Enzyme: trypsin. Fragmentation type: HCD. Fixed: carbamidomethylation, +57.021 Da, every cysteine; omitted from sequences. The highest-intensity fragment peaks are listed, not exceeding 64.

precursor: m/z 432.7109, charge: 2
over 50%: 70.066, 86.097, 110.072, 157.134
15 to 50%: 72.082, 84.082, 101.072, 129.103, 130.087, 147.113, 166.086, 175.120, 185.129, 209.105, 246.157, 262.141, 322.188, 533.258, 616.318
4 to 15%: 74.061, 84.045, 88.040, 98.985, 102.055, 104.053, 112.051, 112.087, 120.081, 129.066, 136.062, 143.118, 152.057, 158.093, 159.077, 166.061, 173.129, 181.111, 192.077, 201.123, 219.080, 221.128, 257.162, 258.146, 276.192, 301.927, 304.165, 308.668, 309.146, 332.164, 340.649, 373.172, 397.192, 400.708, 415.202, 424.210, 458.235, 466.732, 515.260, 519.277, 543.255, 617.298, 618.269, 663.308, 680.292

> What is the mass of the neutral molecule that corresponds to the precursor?
A neutral mass of 863.407 Da follows from (m/z − 1.00728) × 2.

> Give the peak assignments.
* 147.113 = y1+
* 262.141 = y2+
* 533.258 = y5+
* 680.292 = y6+
* 340.649 = y6++
* 397.192 = y7++
* 185.129 = b2+
* 332.164 = b3+
* 129.103 = y1-H2O+
* 130.087 = y1-NH3+
* 373.172 = y3-H2O+
* 157.134 = a2+
* 84.045 = immonium E-H2O
* 84.082 = immonium K-NH3
* 86.097 = immonium L/I
* 88.040 = immonium D
* 102.055 = immonium E
* 104.053 = immonium M

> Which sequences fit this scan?
ALM[+15.9949]AAEDK
Match confidence: very high

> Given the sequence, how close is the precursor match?
Theoretical m/z = 432.7102, thus error = +1.6 ppm.

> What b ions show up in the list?
b2 and b3.

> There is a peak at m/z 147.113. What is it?
m/z 147.113: y1+, the last residue (K), charge 1+.